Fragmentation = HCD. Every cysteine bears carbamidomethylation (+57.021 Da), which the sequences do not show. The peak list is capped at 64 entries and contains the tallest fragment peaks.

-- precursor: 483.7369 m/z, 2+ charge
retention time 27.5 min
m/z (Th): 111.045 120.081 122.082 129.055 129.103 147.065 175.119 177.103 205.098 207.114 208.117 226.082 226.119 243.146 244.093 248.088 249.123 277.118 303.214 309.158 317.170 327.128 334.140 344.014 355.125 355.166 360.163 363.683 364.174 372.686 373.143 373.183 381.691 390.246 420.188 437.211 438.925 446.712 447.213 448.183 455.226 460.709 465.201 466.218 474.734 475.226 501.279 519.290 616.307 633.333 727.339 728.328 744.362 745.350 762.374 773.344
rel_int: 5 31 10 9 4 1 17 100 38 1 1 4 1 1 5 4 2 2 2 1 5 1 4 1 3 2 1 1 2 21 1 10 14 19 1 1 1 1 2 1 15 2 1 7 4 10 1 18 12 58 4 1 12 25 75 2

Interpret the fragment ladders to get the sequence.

Neutral precursor mass: 965.459 Da, from m/z 483.7369 at charge 2+.

y series from the C-terminal end, starting value H2O + H+ (19.018):
y1 175.119: +156.101 = R
y2 303.214: +128.095 = K
y3 390.246: +87.032 = S
y4 519.290: +129.044 = E
y5 633.333: +114.043 = N
y6 762.374: +129.041 = E
Last y ion to whole peptide (MH+): 204.09 = possibly F + G

b series, reading in from the N-terminus, initial value a proton (1.007):
b2 205.098: +204.091 = possibly F + G
b3 334.140: +129.042 = E
b4 448.183: +114.043 = N

These steps get as far as <204.091>ENESKR, leaving the gaps open.

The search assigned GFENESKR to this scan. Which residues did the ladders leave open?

204.091: GF, 204.090 by calculation
The peptide's calculated mass is 965.457 Da.

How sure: 99%
Matched peaks: imm. F = 120.081, y1 = 175.119, a2 = 177.103, b2 = 205.098, internal EN-H2O = 226.082, internal EN = 244.093, internal FE-CO = 249.123, internal FE = 277.118, y2 = 303.214, y5++ = 317.170, b3 = 334.140, y6-H2O++ = 372.686, y6++ = 381.691, y3 = 390.246, a4 = 420.188, y7-NH3++ = 446.712, y7-NH3++ iso1 = 447.213, b4 = 448.183, y7++ = 455.226, prec-H2O++ = 474.734, prec-NH3++ = 475.226, y4-H2O = 501.279, y4 = 519.290, y5-NH3 = 616.307, y5 = 633.333, y6-H2O = 744.362, y6-NH3 = 745.350, y6 = 762.374